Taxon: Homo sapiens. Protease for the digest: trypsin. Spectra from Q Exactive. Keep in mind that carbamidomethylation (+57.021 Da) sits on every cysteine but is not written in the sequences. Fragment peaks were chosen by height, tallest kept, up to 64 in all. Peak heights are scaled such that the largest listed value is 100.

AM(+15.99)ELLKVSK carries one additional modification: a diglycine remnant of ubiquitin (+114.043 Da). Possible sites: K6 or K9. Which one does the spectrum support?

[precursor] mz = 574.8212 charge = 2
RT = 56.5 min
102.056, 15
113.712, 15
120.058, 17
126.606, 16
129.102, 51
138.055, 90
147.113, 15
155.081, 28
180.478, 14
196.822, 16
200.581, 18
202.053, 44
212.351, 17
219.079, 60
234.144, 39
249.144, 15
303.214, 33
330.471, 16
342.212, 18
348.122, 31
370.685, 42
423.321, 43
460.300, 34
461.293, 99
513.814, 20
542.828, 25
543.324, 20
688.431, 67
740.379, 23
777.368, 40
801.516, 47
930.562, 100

On the basis of y(1) at 147.113 and y(2) at 234.144, the site that fits is K6, not K9. AM(+15.99)ELLK(+114.04)VSK, modified at K6.

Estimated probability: 0.99
Peak annotations: imm E = 102.06, y(1)-H2O = 129.10, y(1) = 147.11, b(2)-CH4SO = 155.08, b(2) = 219.08, y(2) = 234.14, b(3) = 348.12, y(5) = 688.43, y(6) = 801.52, y(7) = 930.56